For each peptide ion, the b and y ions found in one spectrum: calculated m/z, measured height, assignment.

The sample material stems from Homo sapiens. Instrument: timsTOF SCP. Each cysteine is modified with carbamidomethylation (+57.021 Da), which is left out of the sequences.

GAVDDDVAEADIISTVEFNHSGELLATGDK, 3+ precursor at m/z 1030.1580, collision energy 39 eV
* 343.161,56.15% <b4>
* 458.188,43.85% <b5>
* 672.284,42.31% <b7>
* 743.321,46.92% <b8>
* 808.899,55.37% <y15²⁺>
* 846.457,50.00% <y8>
* 872.363,18.46% <b9>
* 959.481,98.44% <y18²⁺>
* 1173.577,100.00% <y22²⁺>

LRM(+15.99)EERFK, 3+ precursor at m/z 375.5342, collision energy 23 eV
* 270.192,32.91% <b2>
* 290.166,100.00% <y4²⁺>
* 294.181,68.36% <y2>
* 416.211,93.02% <b6²⁺>
* 417.228,70.90% <b3>
* 428.205,99.37% <y6²⁺>
* 489.745,44.95% <b7²⁺>
* 506.256,57.62% <y7²⁺>
* 546.270,41.77% <b4>
* 579.325,26.59% <y4>
* 708.367,25.32% <y5>

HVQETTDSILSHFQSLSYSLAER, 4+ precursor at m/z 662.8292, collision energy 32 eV
* 348.669,66.65% <b6²⁺>
* 375.199,72.02% <y3>
* 449.699,50.59% <b8²⁺>
* 488.283,100.00% <y4>
* 494.236,78.56% <b4>
* 575.315,54.79% <y5>
* 595.283,26.20% <b5>
* 719.360,44.04% <y12²⁺>
* 738.378,41.67% <y6>
* 748.362,73.19% <b13²⁺>
* 762.876,80.96% <y13²⁺>
* 811.358,5.95% <b7>
* 812.392,54.15% <b14²⁺>
* 819.418,29.76% <y14²⁺>
* 825.410,69.04% <y7>
* 855.908,52.98% <b15²⁺>
* 875.960,60.11% <y15²⁺>
* 898.390,33.33% <b8>
* 938.494,35.11% <y8>
* 955.966,63.09% <b17²⁺>
* 976.989,51.17% <y17²⁺>
* 1011.474,50.00% <b9>
* 1025.526,80.37% <y9>
* 1124.558,27.98% <b10>

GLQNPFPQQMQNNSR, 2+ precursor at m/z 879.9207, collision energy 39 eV
* 413.214,55.57% <b4>
* 618.295,78.61% <y5>
* 657.336,80.32% <b6>
* 749.336,75.20% <y6>
* 754.388,100.00% <b7>
* 882.447,33.33% <b8>
* 1010.505,44.43% <b9>
* 1102.506,47.85% <y9>

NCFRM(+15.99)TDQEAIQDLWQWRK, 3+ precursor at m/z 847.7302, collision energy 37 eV
* 422.149,50.44% <b3>
* 458.761,84.62% <y6²⁺>
* 489.293,80.32% <y3>
* 580.304,76.90% <y8²⁺>
* 599.734,73.49% <b9²⁺>
* 617.352,49.56% <y4>
* 635.253,71.78% <b10²⁺>
* 672.365,100.00% <y10²⁺>
* 691.795,83.74% <b11²⁺>
* 800.915,91.46% <y12²⁺>
* 803.431,29.91% <y5>
* 869.880,66.65% <b14²⁺>
* 941.360,64.11% <b7>
* 1026.949,48.71% <b16²⁺>
* 1159.601,38.45% <y8>
* 1198.462,18.80% <b9>
* 1269.499,33.33% <b10>

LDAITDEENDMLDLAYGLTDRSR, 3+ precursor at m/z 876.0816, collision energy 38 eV
* 300.155,65.72% <b3>
* 413.239,64.01% <b4>
* 484.251,56.01% <y8²⁺>
* 514.287,53.71% <b5>
* 519.770,100.00% <y9²⁺>
* 576.312,78.86% <y10²⁺>
* 629.314,57.13% <b6>
* 690.367,93.16% <y12²⁺>
* 755.888,47.44% <y13²⁺>
* 813.401,51.42% <y14²⁺>
* 870.423,70.85% <y15²⁺>
* 934.944,21.72% <y16²⁺>
* 999.465,56.01% <y17²⁺>
* 1056.979,42.85% <y18²⁺>
* 1107.503,50.88% <y19²⁺>
* 1116.469,26.29% <b10>
* 1151.617,28.56% <y10>
* 1199.563,61.13% <y21²⁺>

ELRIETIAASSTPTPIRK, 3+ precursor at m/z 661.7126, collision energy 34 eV
* 356.229,100.00% <y6²⁺>
* 463.769,71.78% <b8²⁺>
* 499.287,62.94% <b9²⁺>
* 513.351,30.00% <y4>
* 641.362,62.94% <b5>
* 711.451,14.12% <y6>
* 742.409,65.87% <b6>
* 812.499,56.49% <y7>
* 855.493,25.88% <b7>
* 899.531,31.18% <y8>
* 926.531,37.65% <b8>
* 927.544,11.77% <y17²⁺>
* 997.568,21.18% <b9>
* 1128.637,35.30% <y11>
* 1272.679,18.82% <b12>